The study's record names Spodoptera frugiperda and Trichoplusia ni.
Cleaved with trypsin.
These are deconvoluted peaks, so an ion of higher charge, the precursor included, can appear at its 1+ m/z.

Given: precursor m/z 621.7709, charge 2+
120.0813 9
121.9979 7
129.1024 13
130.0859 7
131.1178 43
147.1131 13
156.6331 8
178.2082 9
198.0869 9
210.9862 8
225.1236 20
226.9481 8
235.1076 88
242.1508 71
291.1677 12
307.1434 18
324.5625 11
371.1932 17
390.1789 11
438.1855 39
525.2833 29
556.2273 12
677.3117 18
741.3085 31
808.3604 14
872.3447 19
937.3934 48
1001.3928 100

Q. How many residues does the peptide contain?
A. 10 residues in total.

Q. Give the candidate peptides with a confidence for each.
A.
1. LQEMM(ox)GVMC(cam)K, strong, 95%

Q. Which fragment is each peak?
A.
1001.3928,y8
242.1508,b2
937.3934,y8-CH4SO
438.1855,y3
741.3085,y6
225.1236,b2-NH3
872.3447,y7
677.3117,y6-CH4SO
307.1434,y2
371.1932,b3
147.1131,y1
129.1024,y1-H2O
556.2273,y9-H2O++
130.0859,y1-NH3

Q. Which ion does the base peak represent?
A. The peak at m/z 1001.3928 is assigned to y8, which represents the last 8 residues (EMMGVMCK), charge 1+.

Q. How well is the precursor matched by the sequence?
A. Against the calculated m/z of 621.7711, the error is -0.3 ppm.